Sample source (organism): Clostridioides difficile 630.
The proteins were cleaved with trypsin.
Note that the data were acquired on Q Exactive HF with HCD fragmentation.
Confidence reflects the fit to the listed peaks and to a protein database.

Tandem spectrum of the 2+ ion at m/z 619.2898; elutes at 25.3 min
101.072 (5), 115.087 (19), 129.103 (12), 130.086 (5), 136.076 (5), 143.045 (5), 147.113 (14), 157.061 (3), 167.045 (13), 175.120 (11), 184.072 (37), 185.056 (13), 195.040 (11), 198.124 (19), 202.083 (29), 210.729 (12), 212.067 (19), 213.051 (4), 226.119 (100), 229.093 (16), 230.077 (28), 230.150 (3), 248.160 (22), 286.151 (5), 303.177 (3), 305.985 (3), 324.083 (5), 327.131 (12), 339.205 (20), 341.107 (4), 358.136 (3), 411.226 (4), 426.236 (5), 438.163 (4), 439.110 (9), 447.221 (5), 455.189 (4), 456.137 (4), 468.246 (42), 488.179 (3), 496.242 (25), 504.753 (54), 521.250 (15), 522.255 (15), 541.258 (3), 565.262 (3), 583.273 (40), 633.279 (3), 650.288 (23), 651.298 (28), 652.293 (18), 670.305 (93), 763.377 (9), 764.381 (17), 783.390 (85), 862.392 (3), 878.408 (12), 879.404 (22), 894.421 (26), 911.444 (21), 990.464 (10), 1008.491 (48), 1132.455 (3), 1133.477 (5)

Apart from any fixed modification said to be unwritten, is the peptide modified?
Yes. To report: deamidation on N7.

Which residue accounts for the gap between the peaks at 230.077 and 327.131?
gap=97.054; residue=proline (P); residue mass=97.053

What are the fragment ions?
y1 +K at 147.113, y2 +T at 248.160, y3 +Y at 411.226, y4 +G at 468.246, y5 +N(deam) at 583.273, y6 +S at 670.305, y7 +I at 783.390, y8 +Q at 911.444, y9++ +P at 504.753, b2 +ND at 230.077, b3 +P at 327.131, b4 +Q at 455.189, y1-H2O at 129.103, y1-NH3 at 130.086, y2-H2O at 230.150, y5-H2O at 565.262, y6-H2O at 652.293, y8-NH3 at 894.421, y8-H2O++ at 447.221, y9-NH3++ at 496.242, b2-H2O at 212.067, b2-NH3 at 213.051, b4-NH3 at 438.163, a2 at 202.083, int. PQ-CO at 198.124, int. PQ at 226.119, int. PQI at 339.205, int. PQIS at 426.236, int. PQISN(deam) at 541.258, imm. Q at 101.072, imm. Y at 136.076

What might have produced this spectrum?
1) NDPQISN(deam)GYTK	99%

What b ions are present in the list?
b2, b3 and b4.